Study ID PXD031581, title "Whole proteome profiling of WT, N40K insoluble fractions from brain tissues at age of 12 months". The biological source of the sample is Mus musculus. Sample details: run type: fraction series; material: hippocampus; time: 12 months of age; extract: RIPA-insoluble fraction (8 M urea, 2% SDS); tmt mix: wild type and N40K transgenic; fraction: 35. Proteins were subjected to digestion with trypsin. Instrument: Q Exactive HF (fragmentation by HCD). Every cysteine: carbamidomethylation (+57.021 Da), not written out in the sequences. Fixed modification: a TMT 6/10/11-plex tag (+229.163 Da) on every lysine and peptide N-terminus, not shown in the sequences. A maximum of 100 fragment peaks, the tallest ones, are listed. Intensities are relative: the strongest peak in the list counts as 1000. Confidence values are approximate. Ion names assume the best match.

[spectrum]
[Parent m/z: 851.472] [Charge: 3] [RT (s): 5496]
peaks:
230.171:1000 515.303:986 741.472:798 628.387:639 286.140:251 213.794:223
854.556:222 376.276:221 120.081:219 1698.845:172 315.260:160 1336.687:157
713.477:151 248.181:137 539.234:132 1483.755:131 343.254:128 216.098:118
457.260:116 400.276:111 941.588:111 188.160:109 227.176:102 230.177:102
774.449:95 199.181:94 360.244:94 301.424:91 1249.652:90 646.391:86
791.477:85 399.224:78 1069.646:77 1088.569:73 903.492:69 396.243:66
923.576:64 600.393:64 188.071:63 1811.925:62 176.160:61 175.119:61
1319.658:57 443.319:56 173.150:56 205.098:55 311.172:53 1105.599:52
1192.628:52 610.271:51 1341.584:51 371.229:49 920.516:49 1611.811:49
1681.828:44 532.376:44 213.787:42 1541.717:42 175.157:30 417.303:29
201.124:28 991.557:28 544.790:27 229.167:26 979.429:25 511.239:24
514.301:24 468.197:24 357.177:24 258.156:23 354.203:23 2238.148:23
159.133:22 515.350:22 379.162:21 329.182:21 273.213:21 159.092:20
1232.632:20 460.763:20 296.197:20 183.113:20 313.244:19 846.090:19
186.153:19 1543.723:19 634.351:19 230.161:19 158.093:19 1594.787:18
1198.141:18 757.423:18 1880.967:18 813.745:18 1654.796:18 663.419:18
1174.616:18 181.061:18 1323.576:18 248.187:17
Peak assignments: y1 (376.276), y2 (532.376), y3 (663.419), y4 (791.477), y4 2+ (396.243), y5 (920.516), y5 2+ (460.763), y6 (991.557), y7 (1105.599), y8 (1192.628), y9 (1249.652), y10 (1336.687), y11 (1483.755), y12 (1611.811), y13 (1698.845), y14 (1811.925), b1 (343.254), b2 (400.276), b3 (515.303), b4 (628.387), b5 (741.472), b6 (854.556), b7 (941.588), b8 (1069.646), y2-NH3 (515.350), y3-NH3 (646.391), y4-NH3 (774.449), y5-NH3 (903.492), y7-NH3 (1088.569), y7-NH3 2+ (544.790), y8-H2O (1174.616), y9-NH3 (1232.632), y10-NH3 (1319.658), y12-NH3 (1594.787), y13-NH3 (1681.828), b7-H2O (923.576), a1 (315.260), a4 (600.393), a5 (713.477), internal IS-H2O (183.113), internal LL-CO (199.181), internal IS (201.124), internal SQ (216.098), internal LL (227.176), internal GDL (286.140), internal ISQ-H2O (311.172), internal ISQ (329.182), internal FSGS (379.162), internal GDLL (399.224), imm. F (120.081), cleaved tag (230.171)
Candidates, best first:
  LGDLLISQFSGSNAEQMRK - very strong
Modified residues: only the fixed ones
Chemical formula: C105[13C]8H188N28[15N]2O34S
Calculated mass: 2551.3834 Da
Explained intensity: 77%
Bonds covered: 18 of 18
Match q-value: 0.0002
Taxon: Mus musculus
Residues the ladder does not order: none